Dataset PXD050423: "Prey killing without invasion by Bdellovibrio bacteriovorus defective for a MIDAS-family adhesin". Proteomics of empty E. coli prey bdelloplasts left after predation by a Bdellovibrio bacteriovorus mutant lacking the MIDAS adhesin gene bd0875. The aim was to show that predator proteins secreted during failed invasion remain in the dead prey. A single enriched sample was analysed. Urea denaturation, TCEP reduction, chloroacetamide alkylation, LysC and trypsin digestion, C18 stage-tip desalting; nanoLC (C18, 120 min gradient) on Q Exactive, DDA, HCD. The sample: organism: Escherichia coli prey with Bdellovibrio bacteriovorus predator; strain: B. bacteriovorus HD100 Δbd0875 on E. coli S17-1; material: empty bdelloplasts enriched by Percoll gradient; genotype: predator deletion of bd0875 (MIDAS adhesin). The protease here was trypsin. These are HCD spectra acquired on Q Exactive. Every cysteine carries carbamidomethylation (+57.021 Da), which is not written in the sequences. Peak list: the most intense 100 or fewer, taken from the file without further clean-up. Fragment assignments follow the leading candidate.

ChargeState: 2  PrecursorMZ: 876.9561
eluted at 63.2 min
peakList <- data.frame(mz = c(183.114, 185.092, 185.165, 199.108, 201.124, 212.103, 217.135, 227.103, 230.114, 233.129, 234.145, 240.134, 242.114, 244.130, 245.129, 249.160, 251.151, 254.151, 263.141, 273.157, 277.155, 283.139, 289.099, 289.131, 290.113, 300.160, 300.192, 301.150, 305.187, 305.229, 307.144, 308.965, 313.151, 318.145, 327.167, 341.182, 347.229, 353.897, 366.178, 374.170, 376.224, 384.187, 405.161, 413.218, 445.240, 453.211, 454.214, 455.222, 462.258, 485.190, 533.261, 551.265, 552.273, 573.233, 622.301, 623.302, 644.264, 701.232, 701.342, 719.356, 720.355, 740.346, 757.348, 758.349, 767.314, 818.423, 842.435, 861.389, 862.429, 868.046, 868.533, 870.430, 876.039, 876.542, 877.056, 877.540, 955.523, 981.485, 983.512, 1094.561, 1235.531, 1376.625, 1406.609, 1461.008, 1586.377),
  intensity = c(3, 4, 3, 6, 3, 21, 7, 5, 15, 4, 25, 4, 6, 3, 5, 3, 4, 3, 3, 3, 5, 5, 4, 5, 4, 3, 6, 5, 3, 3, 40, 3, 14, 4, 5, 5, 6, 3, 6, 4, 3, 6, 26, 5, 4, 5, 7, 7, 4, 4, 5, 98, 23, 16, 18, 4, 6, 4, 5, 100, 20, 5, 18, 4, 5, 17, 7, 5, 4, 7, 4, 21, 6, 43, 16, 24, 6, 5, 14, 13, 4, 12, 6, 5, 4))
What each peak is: 307.14 y(2), 454.21 y(3), 551.27 y(4), 622.30 y(5), 719.36 y(6), 818.42 y(7), 981.49 y(8), 1094.56 y(9), 230.11 b(3), 301.15 b(4), 289.13 y(2)-H2O, 212.10 b(3)-H2O, 283.14 b(4)-H2O, 384.19 b(5)-H2O, 273.16 a(4), 217.14 internal PF-CO, 244.13 internal ATA, 245.13 internal PF, 249.16 internal IY-CO, 263.14 internal YV, 277.16 internal IY, 300.19 internal SVI, 376.22 internal VIY, 405.16 internal PFC, 413.22 internal PAPF, 552.27 y(4) iso1, 623.30 y(5) iso1, 720.36 y(6) iso1
Best hit: ATGATASVIYVPAPFCK
ID confidence: 0.99
Elemental formula: C80H125N19O23S
Share of listed intensity explained: 53%
Backbone bonds with an ion: 10 of 16
Observed mass: 1751.898 Da
Termini: one end was not made by the enzyme
Order not shown by the fragments: A1-G3, T5-V8, C16-K17